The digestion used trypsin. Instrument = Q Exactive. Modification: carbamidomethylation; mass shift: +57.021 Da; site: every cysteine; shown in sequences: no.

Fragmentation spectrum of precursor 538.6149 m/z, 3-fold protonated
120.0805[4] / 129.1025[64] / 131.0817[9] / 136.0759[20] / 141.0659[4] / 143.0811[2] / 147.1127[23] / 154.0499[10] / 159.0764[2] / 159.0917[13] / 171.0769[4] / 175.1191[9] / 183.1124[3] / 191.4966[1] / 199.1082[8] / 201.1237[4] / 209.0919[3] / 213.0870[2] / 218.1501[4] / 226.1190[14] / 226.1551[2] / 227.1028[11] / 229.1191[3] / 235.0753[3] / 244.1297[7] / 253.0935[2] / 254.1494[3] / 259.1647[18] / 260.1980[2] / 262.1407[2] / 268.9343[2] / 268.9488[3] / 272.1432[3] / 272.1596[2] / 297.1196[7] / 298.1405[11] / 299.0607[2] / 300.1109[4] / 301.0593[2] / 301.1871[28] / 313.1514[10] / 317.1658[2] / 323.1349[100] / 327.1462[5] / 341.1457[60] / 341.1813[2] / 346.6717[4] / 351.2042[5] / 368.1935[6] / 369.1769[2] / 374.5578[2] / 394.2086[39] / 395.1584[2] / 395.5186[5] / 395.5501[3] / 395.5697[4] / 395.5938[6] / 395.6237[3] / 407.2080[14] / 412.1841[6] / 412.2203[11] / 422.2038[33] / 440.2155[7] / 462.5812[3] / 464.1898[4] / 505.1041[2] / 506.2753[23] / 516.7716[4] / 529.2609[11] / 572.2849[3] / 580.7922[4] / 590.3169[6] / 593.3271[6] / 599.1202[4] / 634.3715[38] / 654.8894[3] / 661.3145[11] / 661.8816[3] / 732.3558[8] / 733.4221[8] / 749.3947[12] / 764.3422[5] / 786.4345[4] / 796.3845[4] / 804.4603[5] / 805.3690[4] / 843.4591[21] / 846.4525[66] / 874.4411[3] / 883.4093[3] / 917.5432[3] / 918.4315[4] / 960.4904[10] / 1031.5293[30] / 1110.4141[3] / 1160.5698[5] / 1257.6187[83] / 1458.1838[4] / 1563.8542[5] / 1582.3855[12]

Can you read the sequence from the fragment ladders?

The 3+ precursor at m/z 538.6149 corresponds to a neutral mass of 1612.823 Da.

y series read C-terminus first; origin at water plus a proton (19.018):
y1 175.1191: +156.1013 = R
y3 407.2080: +232.0889 = a gap that could be M + T
y4 506.2753: +99.0673 = V
y5 634.3715: +128.0962 = K
y6 749.3947: +115.0232 = D
y7 846.4525: +97.0578 = P
y8 960.4904: +114.0379 = N
y9 1031.5293: +71.0389 = A
y10 1160.5698: +129.0405 = E
y11 1257.6187: +97.0489 = P
Step from the final y ion to the whole peptide (MH+): 356.21 = residues left unassigned

These singly charged ions give only part of the sequence: [356.21 Da]PEANPDKV[232.0889 Da]R.

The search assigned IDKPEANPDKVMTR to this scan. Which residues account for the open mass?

Gap 356.21 -> IDK (356.206)
Gap 232.0889 -> MT (232.088)
The whole peptide comes to 1612.824 Da, against 1612.823 measured.

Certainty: confident
Peak annotations: y(1) at 175.12, a(2) at 201.12, b(2) at 229.12, internal-PEA at 298.14, internal-DKP at 341.18, y(3) at 407.21, internal-PEAN at 412.18, y(12)^3 at 462.58, y(4) at 506.28, y(10)-NH3^2 at 572.28, y(10)^2 at 580.79, y(5) at 634.37, y(6) at 749.39, y(7) at 846.45, y(8) at 960.49, y(9) at 1031.53, y(10) at 1160.57, y(11) at 1257.62
Looks chimeric with: GTLATEISKR [z=2] - b(2) at 159.08, b(3) at 272.16, y(6) at 733.42, y(7) at 804.46, y(8) at 917.54